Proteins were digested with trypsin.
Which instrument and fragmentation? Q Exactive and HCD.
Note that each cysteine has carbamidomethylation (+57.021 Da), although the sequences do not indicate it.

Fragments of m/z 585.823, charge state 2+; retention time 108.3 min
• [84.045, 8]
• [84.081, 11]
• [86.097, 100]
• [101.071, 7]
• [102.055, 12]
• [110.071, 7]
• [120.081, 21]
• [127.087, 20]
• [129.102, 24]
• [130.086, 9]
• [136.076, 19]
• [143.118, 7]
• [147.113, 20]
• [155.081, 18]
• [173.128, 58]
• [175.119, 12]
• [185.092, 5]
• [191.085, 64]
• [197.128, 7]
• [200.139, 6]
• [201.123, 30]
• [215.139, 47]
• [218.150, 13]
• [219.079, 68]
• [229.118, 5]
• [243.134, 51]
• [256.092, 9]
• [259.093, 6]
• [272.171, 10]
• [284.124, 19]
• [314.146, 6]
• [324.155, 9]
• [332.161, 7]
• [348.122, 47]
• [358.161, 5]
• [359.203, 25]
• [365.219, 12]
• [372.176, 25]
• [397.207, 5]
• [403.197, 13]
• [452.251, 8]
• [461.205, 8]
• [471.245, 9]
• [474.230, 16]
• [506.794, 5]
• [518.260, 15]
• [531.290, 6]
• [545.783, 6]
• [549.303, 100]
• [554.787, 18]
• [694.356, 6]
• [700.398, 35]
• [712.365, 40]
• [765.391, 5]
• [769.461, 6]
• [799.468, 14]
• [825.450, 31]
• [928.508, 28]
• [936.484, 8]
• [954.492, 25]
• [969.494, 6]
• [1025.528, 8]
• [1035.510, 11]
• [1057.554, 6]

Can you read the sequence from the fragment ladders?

The precursor's neutral mass is 1169.631 Da, given m/z 585.823 and charge 2+.

y ions read from the C-terminal end; the starting point is water plus a proton (19.018):
y1 175.119: +156.101 = R
y2 272.171: +97.052 = P
y3 359.203: +87.032 = S
y4 474.230: +115.027 = D
y6 700.398: +226.168 = possibly L/I + L/I
y7 799.468: +99.070 = V
y8 928.508: +129.040 = E
y9 1057.554: +129.046 = E
Taking the last y ion from MH+ leaves 113.08 = L/I

The b series goes from the N-terminus, and its starting value is a proton (1.007):
b2 243.134: +242.127 = a mass that would fit E + L/I, or K + N
b3 372.176: +129.042 = E
b4 471.245: +99.069 = V

Partial sequence: LEEV{226.168}DSPR. Mass does not tell L from I, so L stands for either.

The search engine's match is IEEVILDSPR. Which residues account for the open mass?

226.168 Da is IL, whose residues add up to 226.168.
Peptide mass: 1169.629 Da (calculated).

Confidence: confident
Fragment matches:
- 84.045: imm. E-H2O
- 86.097: imm. L/I
- 102.055: imm. E
- 175.119: y1
- 215.139: a2
- 243.134: b2
- 272.171: y2
- 358.161: int EEV
- 359.203: y3
- 372.176: b3
- 471.245: b4
- 474.230: y4
- 700.398: y6
- 799.468: y7
- 928.508: y8
- 1057.554: y9
Probably co-isolated: M(ox)AELYPSFAK, charge 2, m/z 586.79; its peaks: y1 147.113, y2 218.150, b2 219.079, b3 348.122, y3 365.219, y4 452.251, b4 461.205, y5 549.303, y6 712.365, y7 825.450, y8 954.492, y9 1025.528